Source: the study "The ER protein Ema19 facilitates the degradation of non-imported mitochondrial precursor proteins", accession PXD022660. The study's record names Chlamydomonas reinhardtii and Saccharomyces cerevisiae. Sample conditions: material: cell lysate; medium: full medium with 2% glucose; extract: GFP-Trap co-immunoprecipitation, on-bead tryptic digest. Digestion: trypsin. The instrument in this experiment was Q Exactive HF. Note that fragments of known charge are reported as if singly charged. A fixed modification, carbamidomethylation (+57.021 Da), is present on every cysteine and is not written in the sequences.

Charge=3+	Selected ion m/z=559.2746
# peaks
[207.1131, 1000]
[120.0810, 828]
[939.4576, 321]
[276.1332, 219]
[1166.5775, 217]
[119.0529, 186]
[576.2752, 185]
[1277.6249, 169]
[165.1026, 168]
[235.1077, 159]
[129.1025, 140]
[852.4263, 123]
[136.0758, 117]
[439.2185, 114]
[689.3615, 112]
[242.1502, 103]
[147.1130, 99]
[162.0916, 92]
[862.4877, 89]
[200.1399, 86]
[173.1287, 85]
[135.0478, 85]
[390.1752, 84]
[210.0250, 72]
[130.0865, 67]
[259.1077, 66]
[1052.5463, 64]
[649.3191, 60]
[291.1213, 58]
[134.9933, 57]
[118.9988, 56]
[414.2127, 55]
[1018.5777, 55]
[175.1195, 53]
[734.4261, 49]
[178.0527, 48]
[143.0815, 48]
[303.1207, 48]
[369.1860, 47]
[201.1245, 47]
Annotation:
m/z 120.0810: immonium F
m/z 129.1025: y1-H2O
m/z 130.0865: y1-NH3
m/z 136.0758: immonium Y
m/z 147.1130: y1
m/z 173.1287: LS-CO internal
m/z 201.1245: LS internal
m/z 207.1131: a2
m/z 235.1077: b2
m/z 276.1332: FQ internal
m/z 390.1752: FQN internal
m/z 414.2127: YLH internal
m/z 439.2185: y3
m/z 576.2752: y4
m/z 689.3615: y5
m/z 852.4263: y6
m/z 939.4576: y7
m/z 1052.5463: y8
m/z 1166.5775: y9
m/z 1277.6249: y10-NH3
Candidates, best first:
#1 SFFQNLSYLHYEK, 99%
PTMs: none | Molecular formula: C80H110N18O22 | Calculated mass: 1674.8042 Da | Share of listed intensity explained: 73% | Bonds covered: 9 of 12 | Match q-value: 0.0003 | From protein: Protein DOP1 (DOP1, Q03921) | Residues: 1664-1676 | Species: Saccharomyces cerevisiae | Observed mass: 1674.802 Da | Residues whose order the peaks leave open: S1-F2, F3-Q4, Y11-E12